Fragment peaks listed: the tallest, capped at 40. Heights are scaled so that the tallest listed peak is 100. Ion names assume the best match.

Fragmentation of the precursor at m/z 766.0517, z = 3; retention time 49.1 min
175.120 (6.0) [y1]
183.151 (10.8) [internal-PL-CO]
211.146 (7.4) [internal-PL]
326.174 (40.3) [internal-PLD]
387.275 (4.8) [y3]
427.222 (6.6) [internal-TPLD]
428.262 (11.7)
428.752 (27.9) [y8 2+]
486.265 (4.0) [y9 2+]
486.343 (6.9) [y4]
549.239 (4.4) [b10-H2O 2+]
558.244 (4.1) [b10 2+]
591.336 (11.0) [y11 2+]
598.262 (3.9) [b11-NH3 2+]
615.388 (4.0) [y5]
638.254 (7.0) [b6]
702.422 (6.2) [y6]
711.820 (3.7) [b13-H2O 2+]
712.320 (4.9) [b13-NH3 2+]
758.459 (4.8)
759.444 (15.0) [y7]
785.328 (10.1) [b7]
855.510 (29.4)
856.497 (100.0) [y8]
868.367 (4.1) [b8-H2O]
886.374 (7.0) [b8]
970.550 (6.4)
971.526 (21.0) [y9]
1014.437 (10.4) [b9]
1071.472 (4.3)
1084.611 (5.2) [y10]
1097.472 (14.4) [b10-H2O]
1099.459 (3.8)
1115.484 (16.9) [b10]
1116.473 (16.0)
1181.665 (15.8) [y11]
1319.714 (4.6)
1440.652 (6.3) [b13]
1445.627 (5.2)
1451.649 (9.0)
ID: GEQADHFTQTPLDPGSQ(deam)VLVR
Match confidence: 0.99
Theoretical neutral mass: 2295.1131 Da | Precursor mass error: +8.8 ppm | Intensity explained: 80% | Backbone bonds with an ion: 14 of 20 | Measured neutral mass: 2295.133 Da

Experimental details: Species sampled: Homo sapiens. Digestion: trypsin. Dissociation method: HCD.